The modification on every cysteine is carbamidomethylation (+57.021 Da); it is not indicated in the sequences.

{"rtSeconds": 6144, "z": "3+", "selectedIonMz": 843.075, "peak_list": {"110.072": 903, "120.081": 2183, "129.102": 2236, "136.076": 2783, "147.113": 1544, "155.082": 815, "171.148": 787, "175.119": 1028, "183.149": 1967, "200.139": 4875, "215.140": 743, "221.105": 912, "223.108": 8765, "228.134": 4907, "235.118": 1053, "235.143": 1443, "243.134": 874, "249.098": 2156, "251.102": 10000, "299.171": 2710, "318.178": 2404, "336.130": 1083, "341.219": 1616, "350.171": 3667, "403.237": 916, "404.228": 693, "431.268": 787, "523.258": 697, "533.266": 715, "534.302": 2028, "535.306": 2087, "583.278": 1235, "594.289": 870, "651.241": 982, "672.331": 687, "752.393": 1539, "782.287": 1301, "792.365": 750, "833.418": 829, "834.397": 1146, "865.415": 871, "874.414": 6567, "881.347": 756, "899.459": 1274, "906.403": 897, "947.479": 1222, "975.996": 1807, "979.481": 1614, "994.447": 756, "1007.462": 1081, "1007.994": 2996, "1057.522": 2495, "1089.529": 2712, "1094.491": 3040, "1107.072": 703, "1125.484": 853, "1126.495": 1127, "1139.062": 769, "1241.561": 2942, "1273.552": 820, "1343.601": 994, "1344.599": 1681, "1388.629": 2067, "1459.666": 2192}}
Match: SYVYGPIPHTFDRDWVAM(+15.99)QTK
How sure: 90%
Competing matches: nothing close
Formula: C116H167N29O33S | Calculated monoisotopic mass: 2526.2002 Da | Cleavages seen: 8 of 20 | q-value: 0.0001 | From protein: Cytochrome c oxidase subunit 4 isoform 1, mitochondrial (Cox4i1, P19783) | Neutral mass: 2526.203 Da | Order not shown by the fragments: S1-Y2, P6-I7, P8-V16, M18-T20
Interpreted peaks:
ion	m/z
immonium H	110.072
immonium F	120.081
y1-H2O	129.102
immonium Y	136.076
y1	147.113
a2	223.108
b2	251.102
b3	350.171
y4	523.258
y5	594.289
y14-H2O^2	865.415
y14^2	874.414
y16-CH4SO^2	947.479
y17-CH4SO^2	975.996
y16^2	979.481
y17^2	1007.994
y18-CH4SO^2	1057.522
y18^2	1089.529
y19^2	1139.062
Likely interfering peptide: NIAFFSTNCVEGTAR, charge 2, m/z 843.90; its peaks: y1 175.119, b2 228.134, b3 299.171, y4 404.228, y5 533.266, y7 792.365, y9 1007.462, y10 1094.491, y11 1241.561, y12 1388.629, y13 1459.666

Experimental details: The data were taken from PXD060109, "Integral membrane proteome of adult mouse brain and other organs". The sample was sourced from Mus musculus. Sample details: genotype: wild type; material: intestine; extract: integral membrane fraction (carbonate-extracted); time: adult. Digestion: trypsin.